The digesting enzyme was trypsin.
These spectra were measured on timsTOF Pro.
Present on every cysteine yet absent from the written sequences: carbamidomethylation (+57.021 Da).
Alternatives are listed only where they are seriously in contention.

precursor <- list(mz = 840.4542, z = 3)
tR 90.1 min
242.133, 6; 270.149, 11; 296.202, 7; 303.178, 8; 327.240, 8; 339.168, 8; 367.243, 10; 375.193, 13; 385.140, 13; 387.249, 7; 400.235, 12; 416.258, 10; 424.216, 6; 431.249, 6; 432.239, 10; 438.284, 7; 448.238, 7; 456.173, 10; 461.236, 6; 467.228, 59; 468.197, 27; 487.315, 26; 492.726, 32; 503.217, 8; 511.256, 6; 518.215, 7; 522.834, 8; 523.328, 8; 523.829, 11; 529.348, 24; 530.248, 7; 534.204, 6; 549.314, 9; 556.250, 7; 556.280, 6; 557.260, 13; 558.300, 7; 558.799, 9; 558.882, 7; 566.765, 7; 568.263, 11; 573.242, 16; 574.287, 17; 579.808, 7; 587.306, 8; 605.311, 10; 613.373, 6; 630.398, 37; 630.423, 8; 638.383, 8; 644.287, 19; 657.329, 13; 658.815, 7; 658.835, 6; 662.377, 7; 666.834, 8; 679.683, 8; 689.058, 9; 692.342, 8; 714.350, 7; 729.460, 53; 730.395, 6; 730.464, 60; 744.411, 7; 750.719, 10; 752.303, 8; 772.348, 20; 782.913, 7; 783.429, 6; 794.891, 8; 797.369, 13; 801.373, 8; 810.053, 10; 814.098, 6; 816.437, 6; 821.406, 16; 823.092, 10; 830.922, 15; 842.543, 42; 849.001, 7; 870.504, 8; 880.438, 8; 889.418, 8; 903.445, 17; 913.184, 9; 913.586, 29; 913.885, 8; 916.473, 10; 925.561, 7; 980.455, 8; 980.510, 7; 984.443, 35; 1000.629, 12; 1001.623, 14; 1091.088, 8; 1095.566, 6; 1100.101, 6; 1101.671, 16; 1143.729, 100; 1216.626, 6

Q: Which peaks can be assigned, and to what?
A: 303.178 is y2+ +QR, 416.258 is y3+ +L, 529.348 is y4+ +I, 630.398 is y5+ +T, 729.460 is y6+ +V, 842.543 is y7+ +L, 913.586 is y8+ +A, 1000.629 is y9+ +S, 1101.671 is y10+ +T, 375.193 is b4+, 574.287 is b6+ +QA, 903.445 is b9+ +TDI, 613.373 is y5-NH3+, 270.149 is b3-H2O+, 556.280 is b6-H2O+, 557.260 is b6-NH3+, 657.329 is b7-H2O+, 772.348 is b8-H2O+

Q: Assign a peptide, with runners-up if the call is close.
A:
- SSLSQATDIIVDTSTSALVTILQR, confident